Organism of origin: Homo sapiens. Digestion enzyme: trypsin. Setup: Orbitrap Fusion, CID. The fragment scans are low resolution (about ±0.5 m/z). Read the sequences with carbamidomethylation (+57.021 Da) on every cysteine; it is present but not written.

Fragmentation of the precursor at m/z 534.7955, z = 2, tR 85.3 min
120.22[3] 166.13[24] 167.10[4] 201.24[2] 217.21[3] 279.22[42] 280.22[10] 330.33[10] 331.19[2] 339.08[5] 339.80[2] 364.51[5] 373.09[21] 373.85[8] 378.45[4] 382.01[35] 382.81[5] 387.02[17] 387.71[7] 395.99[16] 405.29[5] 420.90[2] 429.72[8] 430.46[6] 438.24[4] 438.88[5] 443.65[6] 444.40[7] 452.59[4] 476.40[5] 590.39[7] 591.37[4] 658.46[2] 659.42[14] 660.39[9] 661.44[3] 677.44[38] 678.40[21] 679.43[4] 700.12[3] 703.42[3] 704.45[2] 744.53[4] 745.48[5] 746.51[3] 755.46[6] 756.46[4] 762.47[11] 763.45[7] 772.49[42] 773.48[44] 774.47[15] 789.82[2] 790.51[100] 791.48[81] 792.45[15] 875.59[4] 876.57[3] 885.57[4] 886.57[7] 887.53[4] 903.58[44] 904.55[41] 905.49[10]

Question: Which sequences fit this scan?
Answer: GPHLANSILF
Reliability: confident
Also possible: nothing close

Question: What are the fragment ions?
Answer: {"y1": 166.13, "y2": 279.22, "b4": 405.29, "b5": 476.40, "b6": 590.39, "b7": 677.44, "b8": 790.51, "b8 2+": 395.99, "b9": 903.58, "b7-H2O": 659.42, "b8-H2O": 772.49, "b8-NH3": 773.48, "b9-H2O": 885.57, "b9-NH3": 886.57, "a8": 762.47, "a9": 875.59, "F immonium": 120.22, "b7 M+1": 678.40, "b8-NH3 M+1": 774.47, "b9-NH3 M+1": 887.53}

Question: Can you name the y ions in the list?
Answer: y1 and y2.